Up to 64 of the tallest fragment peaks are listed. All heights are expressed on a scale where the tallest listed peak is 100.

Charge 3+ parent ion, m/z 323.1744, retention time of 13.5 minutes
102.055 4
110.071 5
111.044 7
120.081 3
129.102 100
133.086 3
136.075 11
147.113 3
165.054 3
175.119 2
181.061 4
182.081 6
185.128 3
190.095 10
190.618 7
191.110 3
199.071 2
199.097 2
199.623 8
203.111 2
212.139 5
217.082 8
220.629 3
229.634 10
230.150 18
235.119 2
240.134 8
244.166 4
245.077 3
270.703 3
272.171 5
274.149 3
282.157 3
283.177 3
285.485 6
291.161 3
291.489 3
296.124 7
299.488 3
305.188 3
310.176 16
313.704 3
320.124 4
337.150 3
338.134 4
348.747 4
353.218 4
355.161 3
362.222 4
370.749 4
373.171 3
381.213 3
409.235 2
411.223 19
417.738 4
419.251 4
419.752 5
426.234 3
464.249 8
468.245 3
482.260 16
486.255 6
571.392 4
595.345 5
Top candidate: DEKIATKY (confidence 99%)
Calculated mass: 966.5022 Da
Mass error: -0.9 ppm
Intensity explained: 29%
Cleavages seen: 6 of 7
Protein: DNA polymerase alpha catalytic subunit (POLA1, P09884)
Species: Homo sapiens
Precursor neutral mass: 966.501 Da
Identified fragments:
102.055 → imm. E
136.075 → imm. Y
182.081 → y1
217.082 → a2
235.119 → b4-NH3²⁺
245.077 → b2
310.176 → y2
353.218 → y6-H2O²⁺
355.161 → b3-H2O
362.222 → y6²⁺
373.171 → b3
411.223 → y3
417.738 → y7-H2O²⁺
464.249 → y4-H2O
468.245 → b4-H2O
482.260 → y4
486.255 → b4
595.345 → y5

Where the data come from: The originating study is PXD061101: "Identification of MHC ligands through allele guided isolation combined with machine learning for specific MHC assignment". The specimen is from Homo sapiens. Conditions of this sample: strain: LP-1; material: cell line MHC class I immunopeptides; extract: sequential acetonitrile elution (mix). The experiment did not involve protease digestion of the sample. Spectra were acquired by HCD fragmentation; the instrument was Q Exactive.